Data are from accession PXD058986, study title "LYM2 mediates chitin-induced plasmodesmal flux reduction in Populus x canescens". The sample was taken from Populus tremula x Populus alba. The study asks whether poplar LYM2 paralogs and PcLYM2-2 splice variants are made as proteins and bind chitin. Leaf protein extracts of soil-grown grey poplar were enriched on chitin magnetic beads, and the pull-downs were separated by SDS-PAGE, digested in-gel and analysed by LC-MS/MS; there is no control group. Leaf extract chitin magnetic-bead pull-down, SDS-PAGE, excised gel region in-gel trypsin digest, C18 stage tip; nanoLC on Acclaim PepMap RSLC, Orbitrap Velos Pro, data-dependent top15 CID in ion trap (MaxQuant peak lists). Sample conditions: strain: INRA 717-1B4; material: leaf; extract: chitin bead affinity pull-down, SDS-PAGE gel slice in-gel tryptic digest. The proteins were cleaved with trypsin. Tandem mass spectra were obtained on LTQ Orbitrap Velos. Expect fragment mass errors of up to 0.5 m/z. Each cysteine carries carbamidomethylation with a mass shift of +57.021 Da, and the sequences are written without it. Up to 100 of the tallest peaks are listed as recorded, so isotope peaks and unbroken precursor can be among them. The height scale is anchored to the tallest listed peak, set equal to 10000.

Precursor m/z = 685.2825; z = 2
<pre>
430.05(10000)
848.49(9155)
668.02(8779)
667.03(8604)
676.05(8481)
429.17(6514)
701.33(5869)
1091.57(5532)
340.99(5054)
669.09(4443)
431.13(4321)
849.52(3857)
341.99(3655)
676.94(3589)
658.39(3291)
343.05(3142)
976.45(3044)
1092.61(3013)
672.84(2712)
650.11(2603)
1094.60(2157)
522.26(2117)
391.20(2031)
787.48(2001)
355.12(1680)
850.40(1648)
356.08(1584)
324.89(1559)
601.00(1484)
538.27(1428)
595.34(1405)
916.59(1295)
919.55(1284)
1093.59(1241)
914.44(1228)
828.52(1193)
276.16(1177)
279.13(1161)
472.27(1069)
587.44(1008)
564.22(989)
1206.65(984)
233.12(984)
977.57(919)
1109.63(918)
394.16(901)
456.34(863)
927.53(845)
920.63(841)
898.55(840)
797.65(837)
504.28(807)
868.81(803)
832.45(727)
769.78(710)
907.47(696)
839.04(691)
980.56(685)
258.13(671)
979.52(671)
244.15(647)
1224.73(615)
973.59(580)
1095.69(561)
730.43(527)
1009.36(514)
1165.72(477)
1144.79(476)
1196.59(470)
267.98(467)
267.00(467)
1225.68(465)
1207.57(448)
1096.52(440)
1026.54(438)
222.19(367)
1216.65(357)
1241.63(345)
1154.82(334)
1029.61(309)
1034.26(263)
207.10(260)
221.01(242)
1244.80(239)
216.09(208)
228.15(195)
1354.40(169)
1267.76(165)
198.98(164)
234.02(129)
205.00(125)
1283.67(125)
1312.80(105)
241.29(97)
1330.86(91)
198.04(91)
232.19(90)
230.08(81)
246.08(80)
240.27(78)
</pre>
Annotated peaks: y2 +EK at 276.16 | y3 +D at 391.20 | y4 +F at 538.27 | y5 +Y at 701.33 | y6 +F at 848.49 | y7 +A at 919.55 | y8 +G at 976.45 | y9 +D at 1091.57 | y10 +D at 1206.65 | b2 +YD at 279.13 | b3 +D at 394.16 | b5 +GA at 522.26 | b7 +FY at 832.45 | b8 +F at 979.52 | b9 +D at 1094.60 | y2-H2O at 258.13 | b5-H2O at 504.28 | precursor-H2O(2+) at 676.05 | y6+i at 849.52 | y7+i at 920.63 | y8+i at 977.57 | y9+i at 1092.61 | b9+i at 1095.69 | y10+i at 1207.57
Top candidate: YDDGAFYFDEK [0.99]
Mods: none | Bond coverage: 9 of 10 | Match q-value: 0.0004 | Precursor neutral mass: 1368.550 Da | Order not shown by the fragments: E10-K11